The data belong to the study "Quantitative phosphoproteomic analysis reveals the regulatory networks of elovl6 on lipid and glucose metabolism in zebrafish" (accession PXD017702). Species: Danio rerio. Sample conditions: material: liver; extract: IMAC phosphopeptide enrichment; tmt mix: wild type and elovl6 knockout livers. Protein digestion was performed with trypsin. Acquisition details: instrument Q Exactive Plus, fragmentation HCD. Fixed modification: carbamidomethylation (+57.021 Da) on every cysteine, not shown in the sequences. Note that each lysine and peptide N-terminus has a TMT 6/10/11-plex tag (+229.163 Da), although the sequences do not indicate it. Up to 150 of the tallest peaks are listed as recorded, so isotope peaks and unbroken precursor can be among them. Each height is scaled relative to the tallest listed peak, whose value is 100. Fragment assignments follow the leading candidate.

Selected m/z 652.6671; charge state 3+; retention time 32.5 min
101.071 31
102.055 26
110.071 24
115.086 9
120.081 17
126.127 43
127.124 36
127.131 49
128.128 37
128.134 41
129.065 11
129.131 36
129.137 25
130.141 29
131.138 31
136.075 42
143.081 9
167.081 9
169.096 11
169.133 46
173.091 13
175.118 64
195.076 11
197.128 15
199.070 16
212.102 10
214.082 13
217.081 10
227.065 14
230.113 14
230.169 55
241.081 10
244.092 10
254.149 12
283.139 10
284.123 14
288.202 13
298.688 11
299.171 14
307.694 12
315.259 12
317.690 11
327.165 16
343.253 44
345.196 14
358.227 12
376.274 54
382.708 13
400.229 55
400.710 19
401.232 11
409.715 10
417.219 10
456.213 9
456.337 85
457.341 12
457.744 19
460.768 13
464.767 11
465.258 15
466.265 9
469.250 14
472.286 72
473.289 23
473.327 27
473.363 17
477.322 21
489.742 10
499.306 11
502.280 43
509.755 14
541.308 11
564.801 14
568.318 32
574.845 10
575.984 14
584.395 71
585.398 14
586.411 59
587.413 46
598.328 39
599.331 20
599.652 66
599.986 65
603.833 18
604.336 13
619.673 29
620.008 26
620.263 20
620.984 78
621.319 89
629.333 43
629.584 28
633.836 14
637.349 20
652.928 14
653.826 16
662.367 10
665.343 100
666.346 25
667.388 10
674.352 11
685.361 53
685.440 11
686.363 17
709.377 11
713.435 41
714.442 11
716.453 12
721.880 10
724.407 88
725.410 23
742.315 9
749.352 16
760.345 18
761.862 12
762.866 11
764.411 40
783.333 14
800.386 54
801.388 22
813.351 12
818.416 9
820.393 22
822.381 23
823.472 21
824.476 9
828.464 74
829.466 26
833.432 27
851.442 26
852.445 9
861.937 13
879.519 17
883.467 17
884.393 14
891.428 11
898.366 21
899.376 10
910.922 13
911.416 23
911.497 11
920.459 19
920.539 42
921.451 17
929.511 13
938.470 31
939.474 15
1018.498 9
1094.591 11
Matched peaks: y1 +R 175.118 | y4 +PGA 400.229 | y8 822.381 | y10 +PV 1018.498 | y10^2 509.755 | b1 +Q 358.227 | b3 +SG 502.280 | b4 +Y 665.343 | b5 +V 764.411 | b6 +S 851.442 | b7 +S 938.470 | y5-H3PO4 469.250 | y6-H3PO4 568.318 | y7-H3PO4 667.388 | y8-H3PO4 724.407 | y9-H3PO4 823.472 | y10-H3PO4^2 460.768 | y12-H3PO4 1094.591 | b6-H2O 833.432 | b7-H2O 920.459 | a4 637.349 | internal PVG 254.149 | Imm-Q 101.071 | Imm-Y 136.075 | whole tag 230.169 | tag reporter 126.127 | tag reporter 127.124 | tag reporter 127.131 | tag reporter 128.128 | tag reporter 128.134 | tag reporter 129.131 | tag reporter 129.137 | tag reporter 130.141 | tag reporter 131.138 | y4 iso1 401.232 | b4 iso1 666.346 | y8-H3PO4 iso1 725.410 | y9-H3PO4 iso1 824.476 | b6 iso1 852.445 | b7 iso1 939.474
Best hit: QSGYVSSPVGVVS[+79.9663]PGAR - very high
Formula: C79[13C]4H136N22[15N]O29P | Calculated monoisotopic mass: 1954.9716 Da | Precursor mass error: +4.0 ppm | Matched intensity: 34% | Cleavages seen: 9 of 16 | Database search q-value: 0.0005 | Source protein: Protein capicua homolog (cicb, A0A8M2BKS3) | Protein positions: 1900-1916 | Species: Danio rerio | Neutral mass: 1954.979 Da